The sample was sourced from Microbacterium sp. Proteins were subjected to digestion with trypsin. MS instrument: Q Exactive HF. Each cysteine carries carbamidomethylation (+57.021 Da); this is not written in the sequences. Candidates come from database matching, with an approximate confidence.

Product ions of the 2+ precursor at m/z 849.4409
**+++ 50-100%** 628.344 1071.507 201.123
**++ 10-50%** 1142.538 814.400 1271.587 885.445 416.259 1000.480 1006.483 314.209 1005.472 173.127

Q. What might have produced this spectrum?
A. {"TVLLEAADAADPDAAVR": "99%"}

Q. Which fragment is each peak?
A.
  173.127 a2
  201.123 b2
  314.209 b3
  416.259 y4
  628.344 y6
  814.400 y8
  885.445 y9
  1000.480 y10
  1071.507 y11
  1142.538 y12
  1271.587 y13

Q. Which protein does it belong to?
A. Bifunctional [glutamine synthetase] adenylyltransferase/[glutamine synthetase]-adenylyl-L-tyrosine phosphorylase (F6W70_08990, A0AAD4A0E2, Microbacterium maritypicum), residues 40 to 56; it is shared, with other genes numbering 3.